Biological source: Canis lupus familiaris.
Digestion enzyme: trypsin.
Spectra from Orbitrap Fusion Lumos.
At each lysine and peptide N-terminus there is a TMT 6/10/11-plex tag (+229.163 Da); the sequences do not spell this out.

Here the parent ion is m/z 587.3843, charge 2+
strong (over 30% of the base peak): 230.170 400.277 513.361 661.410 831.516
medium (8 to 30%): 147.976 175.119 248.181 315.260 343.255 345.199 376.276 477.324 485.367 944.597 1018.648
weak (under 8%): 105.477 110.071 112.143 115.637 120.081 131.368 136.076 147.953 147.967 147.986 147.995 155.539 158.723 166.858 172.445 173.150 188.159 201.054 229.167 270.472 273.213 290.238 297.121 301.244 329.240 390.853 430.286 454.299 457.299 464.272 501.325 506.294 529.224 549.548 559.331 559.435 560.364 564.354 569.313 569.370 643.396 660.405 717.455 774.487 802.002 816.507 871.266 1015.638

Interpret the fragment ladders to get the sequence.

A precursor at m/z 587.3843 with charge 2+ means a neutral mass of 1172.754 Da.

y ladder from the C-terminus, baseline water + proton = 19.018:
y1 376.276: +357.258 = K(+229.16)
y2 477.324: +101.048 = T
y3 564.354: +87.030 = S
y4 661.410: +97.056 = P
y5 774.487: +113.077 = L/I
y6 831.516: +57.029 = G
The gap from the last y ion to the whole peptide (MH+) is 342.25, which corresponds to L/I with the terminal +229.16

b series (read from the N-terminus; start 1.007, a proton):
b1 343.255: +342.248 = L/I with the terminal +229.16
b2 400.277: +57.022 = G
b3 513.361: +113.084 = L/I

The assignment is IGIPSTK, and calculation gives its mass as 1172.753 Da. Caveat: nothing in these steps tells L from I.

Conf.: 0.98
Peak assignments: 230.170: tag ion; 315.260: a(1); 343.255: b(1); 376.276: y(1); 400.277: b(2); 477.324: y(2); 485.367: a(3); 513.361: b(3); 564.354: y(3); 643.396: y(4)-H2O; 661.410: y(4); 774.487: y(5); 831.516: y(6)